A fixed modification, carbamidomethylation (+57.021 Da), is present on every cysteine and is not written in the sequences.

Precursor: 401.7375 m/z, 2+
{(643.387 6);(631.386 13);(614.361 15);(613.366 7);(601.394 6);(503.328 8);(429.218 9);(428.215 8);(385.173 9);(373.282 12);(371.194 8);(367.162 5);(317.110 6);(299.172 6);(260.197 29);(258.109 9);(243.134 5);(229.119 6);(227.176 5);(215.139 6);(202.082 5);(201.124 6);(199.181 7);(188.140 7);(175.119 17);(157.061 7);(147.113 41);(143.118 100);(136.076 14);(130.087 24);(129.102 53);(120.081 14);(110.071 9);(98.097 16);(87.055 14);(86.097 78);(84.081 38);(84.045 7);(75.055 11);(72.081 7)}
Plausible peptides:
1) SNN(deam)LIIK (high)
Formula: C35H63N9O12
Theoretical neutral mass: 801.4596 Da
Share of listed intensity explained: 47%
Bonds covered: 5 of 6
Observed mass: 801.460 Da
What each peak is: [(86.097, "imm L/I"), (129.102, "y1-H2O+"), (147.113, "y1+"), (84.081, "imm K-NH3"), (260.197, "y2+"), (130.087, "y1-NH3+"), (87.055, "imm N"), (373.282, "y3+"), (317.110, "b3+"), (601.394, "y5+"), (202.082, "b2+")]

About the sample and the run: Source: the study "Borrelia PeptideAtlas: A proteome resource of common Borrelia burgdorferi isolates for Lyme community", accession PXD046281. The sample was sourced from Borreliella burgdorferi. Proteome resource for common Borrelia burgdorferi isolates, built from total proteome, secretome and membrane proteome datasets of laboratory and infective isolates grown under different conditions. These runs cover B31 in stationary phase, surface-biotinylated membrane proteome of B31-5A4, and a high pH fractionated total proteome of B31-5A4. Conditions of this sample: run type: fraction series; strain: B31-5A4; extract: total proteome, high pH reversed-phase fractionation; fraction: fraction 11.